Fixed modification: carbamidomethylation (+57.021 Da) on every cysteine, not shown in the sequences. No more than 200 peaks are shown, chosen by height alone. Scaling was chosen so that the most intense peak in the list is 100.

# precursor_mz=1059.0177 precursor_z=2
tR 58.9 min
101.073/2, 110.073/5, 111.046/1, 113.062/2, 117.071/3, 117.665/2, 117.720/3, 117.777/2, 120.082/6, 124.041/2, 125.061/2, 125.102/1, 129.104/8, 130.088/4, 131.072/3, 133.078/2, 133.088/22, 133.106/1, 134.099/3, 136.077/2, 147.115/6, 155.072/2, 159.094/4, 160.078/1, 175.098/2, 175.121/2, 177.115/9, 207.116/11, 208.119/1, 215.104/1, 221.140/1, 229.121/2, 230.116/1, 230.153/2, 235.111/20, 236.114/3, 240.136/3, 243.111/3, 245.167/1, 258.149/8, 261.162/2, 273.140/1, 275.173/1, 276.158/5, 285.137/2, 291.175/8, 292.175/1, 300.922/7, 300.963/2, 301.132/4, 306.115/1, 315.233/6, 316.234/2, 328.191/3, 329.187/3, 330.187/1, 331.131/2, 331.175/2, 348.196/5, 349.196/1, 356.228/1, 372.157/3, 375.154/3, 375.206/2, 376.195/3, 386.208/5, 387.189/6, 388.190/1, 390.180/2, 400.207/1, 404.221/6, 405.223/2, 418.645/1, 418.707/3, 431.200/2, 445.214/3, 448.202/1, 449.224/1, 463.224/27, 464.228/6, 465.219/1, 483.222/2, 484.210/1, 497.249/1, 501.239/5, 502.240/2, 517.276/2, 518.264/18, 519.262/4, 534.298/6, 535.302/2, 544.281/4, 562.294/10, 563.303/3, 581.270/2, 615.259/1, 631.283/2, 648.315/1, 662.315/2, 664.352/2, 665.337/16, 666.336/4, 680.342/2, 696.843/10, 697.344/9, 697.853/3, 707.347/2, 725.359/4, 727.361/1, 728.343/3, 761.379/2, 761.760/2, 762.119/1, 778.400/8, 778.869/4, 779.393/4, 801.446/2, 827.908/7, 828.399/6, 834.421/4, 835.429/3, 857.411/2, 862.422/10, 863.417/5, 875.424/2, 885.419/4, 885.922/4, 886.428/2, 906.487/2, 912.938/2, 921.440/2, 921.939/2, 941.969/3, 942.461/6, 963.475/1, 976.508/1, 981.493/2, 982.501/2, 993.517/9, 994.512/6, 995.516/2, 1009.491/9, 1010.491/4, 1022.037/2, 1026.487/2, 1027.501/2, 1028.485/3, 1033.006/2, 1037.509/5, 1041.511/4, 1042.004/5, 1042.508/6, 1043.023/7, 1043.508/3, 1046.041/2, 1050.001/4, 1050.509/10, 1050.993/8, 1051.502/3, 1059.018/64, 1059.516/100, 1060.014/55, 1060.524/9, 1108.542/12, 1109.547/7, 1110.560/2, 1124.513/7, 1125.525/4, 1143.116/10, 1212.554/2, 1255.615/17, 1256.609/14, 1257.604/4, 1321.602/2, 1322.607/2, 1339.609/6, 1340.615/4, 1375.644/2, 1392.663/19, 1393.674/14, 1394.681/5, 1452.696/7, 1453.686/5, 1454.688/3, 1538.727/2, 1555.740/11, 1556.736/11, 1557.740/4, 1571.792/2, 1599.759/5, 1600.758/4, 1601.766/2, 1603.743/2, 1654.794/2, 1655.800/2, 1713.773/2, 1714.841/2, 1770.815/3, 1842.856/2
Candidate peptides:
1. SFLDVYHFDSQLFNQEK: 99%
Theoretical neutral mass: 2115.9902 Da
Precursor mass error: +14.5 ppm
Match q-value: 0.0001
From protein: DnaD domain protein (MX635_07460, A0AAW8RA45)
Residues: 159-175
Organism: Carnobacterium divergens
Precursor neutral mass: 2116.021 Da
Identified fragments: 147.12 = y1 +K; 276.16 = y2 +E; 404.22 = y3 +Q; 518.26 = y4 +N; 665.34 = y5 +F; 906.49 = y7 +QL; 993.52 = y8 +S; 1108.54 = y9 +D; 1255.62 = y10 +F; 1392.66 = y11 +H; 696.84 = y11^2; 1555.74 = y12 +Y; 1654.79 = y13 +V; 827.91 = y13^2; 885.42 = y14^2 +D; 941.97 = y15^2 +L; 235.11 = b2 +SF; 348.20 = b3 +L; 463.22 = b4 +D; 562.29 = b5 +V; 725.36 = b6 +Y; 862.42 = b7 +H; 1009.49 = b8 +F; 1124.51 = b9 +D; 1339.61 = b11 +SQ; 1452.70 = b12 +L; 1599.76 = b13 +F; 857.41 = b14^2 +N; 921.44 = b15^2 +Q; 129.10 = y1-H2O; 130.09 = y1-NH3; 258.15 = y2-H2O; 386.21 = y3-H2O; 387.19 = y3-NH3; 501.24 = y4-NH3; 648.32 = y5-NH3; 761.38 = y6-NH3; 1375.64 = y11-NH3; 1538.73 = y12-NH3; 445.21 = b4-H2O; 544.28 = b5-H2O; 707.35 = b6-H2O; 1321.60 = b11-H2O; 912.94 = b15-NH3^2; 207.12 = a2; 534.30 = a5; 834.42 = a7; 981.49 = a8; 1050.00 = precursor-H2O^2; 1050.51 = precursor-NH3^2; 1059.02 = precursor^2; 215.10 = int DV; 229.12 = int LD; 243.11 = int NQ; 261.16 = int FL; 273.14 = int YH-CO; 285.14 = int HF; 301.13 = int YH; 328.19 = int LDV; 329.19 = int SQL; 331.13 = int DSQ; 372.16 = int NQE; 375.21 = int LFN; 376.20 = int FLD; 390.18 = int FNQ; 448.20 = int YHF; 101.07 = imm(Q); 110.07 = imm(H); 120.08 = imm(F); 136.08 = imm(Y); 208.12 = a2 iso1; 236.11 = b2 iso1; 349.20 = b3 iso1; 388.19 = y3-NH3 iso1; 405.22 = y3 iso1; 464.23 = b4 iso1; 502.24 = y4-NH3 iso1; 535.30 = a5 iso1; 666.34 = y5 iso1; 697.34 = y11^2 iso1; 835.43 = a7 iso1; 885.92 = y14^2 iso1; 886.43 = y14^2 iso2; 921.94 = b15^2 iso1; 982.50 = a8 iso1; 994.51 = y8 iso1; 995.52 = y8 iso2; 1010.49 = b8 iso1; 1059.52 = precursor^2 iso1; 1060.01 = precursor^2 iso2; 1060.52 = precursor^2 iso3; 1109.55 = y9 iso1; 1110.56 = y9 iso2; 1125.53 = b9 iso1; 1256.61 = y10 iso1; 1257.60 = y10 iso2; 1322.61 = b11-H2O iso1; 1340.62 = b11 iso1; 1393.67 = y11 iso1; 1394.68 = y11 iso2; 1556.74 = y12 iso1; 1557.74 = y12 iso2; 1600.76 = b13 iso1; 1601.77 = b13 iso2; 1655.80 = y13 iso1

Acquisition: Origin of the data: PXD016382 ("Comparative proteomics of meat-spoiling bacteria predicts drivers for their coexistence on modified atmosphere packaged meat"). Conditions of this sample: material: bacterial cells; medium: meat simulation medium; time: exponential growth phase. The proteins had been digested by trypsin. Instrument and fragmentation method: Q Exactive HF-X, HCD.